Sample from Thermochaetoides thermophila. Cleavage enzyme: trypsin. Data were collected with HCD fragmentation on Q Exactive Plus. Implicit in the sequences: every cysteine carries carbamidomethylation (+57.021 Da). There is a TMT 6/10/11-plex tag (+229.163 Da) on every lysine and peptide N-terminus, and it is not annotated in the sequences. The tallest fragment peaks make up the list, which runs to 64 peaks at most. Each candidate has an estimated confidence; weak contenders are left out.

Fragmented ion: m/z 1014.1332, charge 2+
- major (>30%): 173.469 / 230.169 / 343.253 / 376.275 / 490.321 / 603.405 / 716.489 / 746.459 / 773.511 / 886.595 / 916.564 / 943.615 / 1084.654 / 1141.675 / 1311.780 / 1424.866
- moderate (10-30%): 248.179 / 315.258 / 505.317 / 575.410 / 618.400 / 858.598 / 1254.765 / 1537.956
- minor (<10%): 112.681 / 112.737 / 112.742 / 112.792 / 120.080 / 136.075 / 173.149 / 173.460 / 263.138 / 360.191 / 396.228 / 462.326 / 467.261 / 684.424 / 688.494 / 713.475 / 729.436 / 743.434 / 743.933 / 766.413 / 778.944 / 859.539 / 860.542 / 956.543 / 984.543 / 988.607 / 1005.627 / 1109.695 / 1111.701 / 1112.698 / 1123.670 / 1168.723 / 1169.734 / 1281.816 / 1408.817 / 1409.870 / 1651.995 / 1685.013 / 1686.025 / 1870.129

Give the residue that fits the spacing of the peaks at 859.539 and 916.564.
Spacing 57.025 -> glycine (G), residue mass 57.021.

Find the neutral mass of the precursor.
Result 2026.252 Da; calc: (m/z − 1.00728) × 2.

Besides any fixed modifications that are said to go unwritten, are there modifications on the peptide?
Nope.

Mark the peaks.
y1+ at 376.275; y2+ at 505.317; y3+ at 618.400; y4+ at 746.459; y5+ at 859.539; y6+ at 916.564; y8+ at 1084.654; y9+ at 1141.675; y10+ at 1254.765; y11+ at 1311.780; y12+ at 1424.866; y13+ at 1537.956; y14+ at 1685.013; b1+ at 343.253; b2+ at 490.321; b3+ at 603.405; b4+ at 716.489; b5+ at 773.511; b6+ at 886.595; b7+ at 943.615; b9+ at 1111.701; b10+ at 1168.723; b11+ at 1281.816; b12+ at 1409.870; b14+ at 1651.995; y4-NH3+ at 729.436; y9-H2O+ at 1123.670; a1+ at 315.258; a2+ at 462.326; a3+ at 575.410; a4+ at 688.494; a6+ at 858.598; parent-NH3++ at 1005.627; internal PAGIQ at 467.261; Imm-F at 120.080; cleaved tag at 230.169; y5+ isotope at 860.542; b9+ isotope at 1112.698; b10+ isotope at 1169.734; y14+ isotope at 1686.025

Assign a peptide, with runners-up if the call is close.
- LFILGLGPAGIQLEK (confidence 99%)

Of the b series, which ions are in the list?
b1, b2, b3, b4, b5, b6, b7, b9, b10, b11, b12 and b14.

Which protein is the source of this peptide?
Peroxin-7 (CTHT_0033090, G0S5I6, Chaetomium thermophilum), residues 44 to 58.

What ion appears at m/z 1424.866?
m/z 1424.866 = y12+; the last 12 residues (LGLGPAGIQLEK), charge 1+.